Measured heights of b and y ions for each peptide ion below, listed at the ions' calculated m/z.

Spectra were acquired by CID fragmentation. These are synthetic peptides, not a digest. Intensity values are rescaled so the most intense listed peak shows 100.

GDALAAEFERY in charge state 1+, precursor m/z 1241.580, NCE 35
357.1768:1 [b4]
428.2140:1 [b5]
467.2249:1 [y3]
499.2511:1 [b6]
614.2933:7 [y4]
628.2937:1 [b7]
743.3359:1 [y5]
775.3621:1 [b8]
814.3730:1 [y6]
885.4101:2 [y7]
904.4047:1 [b9]
998.4942:2 [y8]
1060.5059:7 [b10]
1069.5312:100 [y9]
1184.5582:1 [y10]

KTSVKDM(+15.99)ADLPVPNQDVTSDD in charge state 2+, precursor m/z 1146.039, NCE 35
336.1038:1 [y3]
416.2504:1 [b4]
437.1514:1 [y4]
536.2198:2 [y5]
544.3453:3 [b5]
553.2816:1 [b10++]
651.2468:2 [y6]
651.3421:2 [b12++]
659.3723:4 [b6]
779.3054:2 [y7]
806.4077:2 [b7]
820.9193:1 [b15++]
877.4448:3 [b8]
878.4327:6 [b16++]
893.3483:1 [y8]
927.9669:4 [b17++]
938.4175:1 [y17++]
978.4908:6 [b18++]
990.4011:100 [y9]
992.4717:32 [b9]
1022.0068:2 [b19++]
1031.4677:2 [y19++]
1079.5203:26 [b20++]
1089.4695:4 [y10]
1105.5558:40 [b10]

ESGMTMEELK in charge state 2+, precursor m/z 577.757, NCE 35
217.0819:2 [b2]
260.1969:10 [y2]
274.1034:2 [b3]
325.1649:1 [y5++]
375.6888:1 [y6++]
389.2395:13 [y3]
405.1439:3 [b4]
441.2090:3 [y7++]
506.1915:2 [b5]
513.2357:4 [y9++]
518.2820:43 [y4]
637.2320:2 [b6]
649.3225:46 [y5]
750.3702:100 [y6]
766.2746:4 [b7]
881.4107:3 [y7]
895.3172:5 [b8]
938.4322:12 [y8]
1008.4012:3 [b9]
1025.4642:1 [y9]

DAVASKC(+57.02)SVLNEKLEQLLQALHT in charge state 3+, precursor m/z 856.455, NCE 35
257.1244:11 [y2]
285.1557:1 [y5++]
286.1397:12 [b3]
357.1768:8 [b4]
370.2085:6 [y3]
398.2398:2 [y7++]
410.1869:1 [b8++]
441.2456:16 [y4]
444.2089:8 [b5]
462.2691:1 [y8++]
516.2631:2 [b10++]
569.3042:17 [y5]
572.3038:5 [b6]
573.2846:2 [b11++]
583.3324:1 [y10++]
637.8059:4 [b12++]
647.3799:14 [y11++]
682.3882:34 [y6]
701.8534:3 [b13++]
711.9012:7 [y12++]
732.3345:19 [b7]
758.3954:34 [b14++]
768.9227:21 [y13++]
795.4723:31 [y7]
819.3665:22 [b8]
822.9167:47 [b15++]
825.4647:11 [y14++]
886.9460:20 [b16++]
918.4349:41 [b9]
918.5149:41 [y16++]
923.5309:21 [y8]
943.4880:31 [b17++]
998.5302:57 [y17++]
1000.0301:36 [b18++]
1031.5190:25 [b10]
1052.5735:39 [y9]
1062.5778:29 [y18++]
1064.0593:27 [b19++]
1099.5779:47 [b20++]
1106.0938:49 [y19++]
1141.6123:64 [y20++]
1145.5619:12 [b11]
1156.1200:100 [b21++]
1165.6576:38 [y10]
1191.1465:2 [y21++]
1224.6494:1 [b22++]
1226.6650:1 [y22++]
1274.6045:17 [b12]
1293.7526:7 [y11]
1402.6995:6 [b13]
1422.7952:3 [y12]
1515.7836:1 [b14]
1536.8380:2 [y13]
1644.8262:2 [b15]
1649.9221:1 [y14]
1772.8848:1 [b16]
1836.0226:1 [y16]
1885.9688:1 [b17]

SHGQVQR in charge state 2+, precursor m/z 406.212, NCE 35
175.1190:8 [y1]
225.0982:60 [b2]
255.1270:1 [b5++]
265.6559:3 [y4++]
282.1197:9 [b3]
303.1775:5 [y2]
319.1562:1 [b6++]
362.6961:31 [y6++]
402.2459:1 [y3]
410.1783:2 [b4]
509.2467:8 [b5]
530.3045:11 [y4]
587.3260:100 [y5]
637.3052:4 [b6]
724.3849:1 [y6]

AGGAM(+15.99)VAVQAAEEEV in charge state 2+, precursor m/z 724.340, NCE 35
247.1288:3 [y2]
257.1244:6 [b4]
376.1714:7 [y3]
404.1598:5 [b5]
503.2282:20 [b6]
505.2140:9 [y4]
574.2654:22 [b7]
576.2512:17 [y5]
647.2883:32 [y6]
673.3338:100 [b8]
775.3469:77 [y7]
801.3923:31 [b9]
872.4294:21 [b10]
874.4153:20 [y8]
943.4666:29 [b11]
945.4524:16 [y9]
1044.5208:5 [y10]
1072.5092:25 [b12]
1191.5562:2 [y11]
1201.5518:23 [b13]
1330.5944:4 [b14]

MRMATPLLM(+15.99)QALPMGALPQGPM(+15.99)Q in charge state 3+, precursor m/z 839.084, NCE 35
245.6169:1 [b4++]
294.1118:3 [y2]
296.1407:1 [b5++]
391.1646:5 [y3]
401.2091:2 [b7++]
419.1894:1 [b3]
448.1860:9 [y4]
490.2265:2 [b4]
531.2689:5 [b9++]
576.2446:2 [y5]
591.2742:11 [b5]
595.2982:11 [b10++]
630.8167:33 [b11++]
673.2974:57 [y6]
687.3588:74 [b12++]
688.3269:58 [b6]
735.8851:6 [b13++]
786.3815:20 [y7]
801.4053:31 [b14++]
801.4109:31 [b7]
829.9161:18 [b15++]
857.4186:8 [y8]
865.4346:21 [b16++]
914.4400:19 [y9]
914.4951:19 [b8]
921.9767:100 [b17++]
970.5031:5 [b18++]
1034.5323:23 [b19++]
1045.4805:5 [y10]
1061.5304:9 [b9]
1063.0431:13 [b20++]
1111.5695:6 [b21++]
1142.5333:84 [y11]
1185.0872:46 [b22++]
1189.5890:2 [b10]
1192.6014:3 [y22++]
1255.6173:13 [y12]
1260.6261:2 [b11]
1326.6544:4 [y13]
1373.7102:4 [b12]
1454.7130:2 [y14]
1470.7629:1 [b13]
1601.7484:1 [y15]
1601.8035:1 [b14]
1729.8621:1 [b16]

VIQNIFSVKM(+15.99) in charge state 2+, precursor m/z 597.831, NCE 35
213.1598:16 [b2]
294.1482:59 [y2]
314.1622:9 [y5++]
341.2183:24 [b3]
393.2166:25 [y3]
455.2613:28 [b4]
480.2487:94 [y4]
491.7549:100 [y8++]
515.3082:44 [b9++]
548.2970:34 [y9++]
568.3453:97 [b5]
627.3171:87 [y5]
715.4138:37 [b6]
740.4011:16 [y6]
802.4457:9 [b7]
854.4440:46 [y7]
901.5142:56 [b8]
982.5026:52 [y8]
1029.6091:30 [b9]
1095.5867:2 [y9]

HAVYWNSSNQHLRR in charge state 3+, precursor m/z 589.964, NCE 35
175.1190:1 [y1]
209.1033:12 [b2]
236.1212:1 [b4++]
291.1852:2 [y4++]
308.1717:4 [b3]
329.1608:1 [b5++]
331.2201:1 [y2]
355.2144:1 [y5++]
386.1823:1 [b6++]
412.2359:1 [y6++]
444.3041:2 [y3]
471.2350:3 [b4]
473.2143:1 [b8++]
499.2679:2 [y8++]
556.2894:3 [y9++]
581.3630:34 [y4]
594.2651:1 [b10++]
649.3290:11 [y10++]
709.4216:1 [y5]
719.3365:2 [b12++]
730.8607:42 [y11++]
780.3950:100 [y12++]
815.9135:59 [y13++]
823.4645:1 [y6]
858.3893:1 [b7]
910.4966:1 [y7]
945.4213:1 [b8]
997.5286:1 [y8]
1059.4642:1 [b9]
1187.5228:1 [b10]
1297.6509:1 [y10]
1324.5818:1 [b11]

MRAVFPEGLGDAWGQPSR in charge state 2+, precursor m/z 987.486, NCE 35
288.1489:1 [b2]
359.1860:4 [b3]
359.2037:4 [y3]
458.2544:2 [b4]
487.2279:2 [y9++]
487.2623:2 [y4]
501.2655:2 [b9++]
544.2838:3 [y5]
572.2807:2 [y11++]
587.2897:1 [b11++]
605.3228:9 [b5]
636.8020:2 [y12++]
685.3284:4 [y13++]
702.3755:2 [b6]
730.3631:6 [y6]
744.3586:1 [b14++]
758.8626:1 [y14++]
801.4002:100 [y7]
808.3879:3 [b15++]
808.3968:3 [y15++]
831.4182:24 [b7]
856.9143:5 [b16++]
888.4396:6 [b8]
900.4303:4 [b17++]
916.4272:7 [y8]
921.9659:5 [y17++]
973.4486:12 [y9]
1001.5237:2 [b9]
1058.5452:2 [b10]
1086.5327:3 [y10]
1143.5542:26 [y11]
1173.5721:88 [b11]
1244.6093:6 [b12]
1272.5967:3 [y12]
1369.6495:25 [y13]
1430.6885:3 [b13]
1487.7100:3 [b14]
1516.7179:7 [y14]
1615.7686:14 [b15]
1615.7864:14 [y15]
1686.8235:8 [y16]
1712.8213:1 [b16]
1799.8534:3 [b17]
1842.9246:1 [y17]

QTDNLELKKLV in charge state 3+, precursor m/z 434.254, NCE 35
118.0863:1 [y1]
180.1363:1 [y3++]
230.1135:5 [b2]
231.1703:7 [y2]
244.1838:4 [y4++]
300.7258:100 [y5++]
345.1405:1 [b3]
359.2653:8 [y3]
365.2471:46 [y6++]
459.1834:1 [b4]
478.8106:54 [y8++]
487.3603:12 [y4]
536.3240:65 [y9++]
572.2675:1 [b5]
586.8479:14 [y10++]
592.3377:68 [b10++]
600.4443:20 [y5]
701.3101:2 [b6]
729.4869:6 [y6]
814.3941:1 [b7]
842.5710:1 [y7]
942.4891:1 [b8]

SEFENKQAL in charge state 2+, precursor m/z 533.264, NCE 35
203.1390:13 [y2]
217.0819:20 [b2]
230.1499:1 [y4++]
287.1714:1 [y5++]
331.1976:3 [y3]
364.1503:7 [b3]
368.1690:1 [b6++]
425.2269:31 [y7++]
432.1983:10 [b7++]
459.2926:66 [y4]
467.7169:100 [b8++]
489.7482:3 [y8++]
493.1929:12 [b4]
573.3355:15 [y5]
607.2358:6 [b5]
702.3781:13 [y6]
735.3308:10 [b6]
849.4465:36 [y7]
863.3893:31 [b7]
934.4265:33 [b8]

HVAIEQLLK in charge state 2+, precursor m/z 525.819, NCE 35
211.1315:1 [b4++]
237.1346:53 [b2]
251.1734:1 [y4++]
260.1969:4 [y2]
275.6528:1 [b5++]
308.1717:5 [b3]
315.6947:1 [y5++]
339.6821:2 [b6++]
373.2809:2 [y3]
396.2242:3 [b7++]
407.7553:1 [y7++]
421.2558:5 [b4]
452.7662:1 [b8++]
501.3395:7 [y4]
550.2984:6 [b5]
630.3821:9 [y5]
678.3569:9 [b6]
743.4662:16 [y6]
791.4410:14 [b7]
814.5033:100 [y7]
904.5251:13 [b8]
913.5717:29 [y8]

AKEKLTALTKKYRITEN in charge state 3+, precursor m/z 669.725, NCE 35
200.1394:4 [b2]
229.1421:1 [b4++]
262.1034:2 [y2]
316.6718:1 [y5++]
329.1819:9 [b3]
336.2080:1 [b6++]
363.1510:2 [y3]
398.2034:3 [y6++]
428.2686:5 [b8++]
457.2769:13 [b4]
462.2509:7 [y7++]
476.2351:2 [y4]
526.2984:8 [y8++]
542.8398:10 [b10++]
570.3610:24 [b5]
576.8222:12 [y9++]
632.3362:23 [y5]
633.3643:20 [y10++]
671.4086:1 [b6]
688.4190:4 [b12++]
719.4066:18 [y12++]
742.4457:4 [b7]
766.4696:9 [b13++]
775.9487:41 [y13++]
795.3995:27 [y6]
823.0116:7 [b14++]
839.9962:44 [y14++]
855.5298:61 [b8]
873.5355:10 [b15++]
904.5175:100 [y15++]
923.4945:23 [y7]
938.0568:19 [b16++]
956.5775:13 [b9]
968.5649:1 [y16++]
1051.5895:3 [y8]
1084.6725:7 [b10]
1152.6372:3 [y9]
1212.7675:1 [b11]
1265.7212:1 [y10]
1550.8900:1 [y13]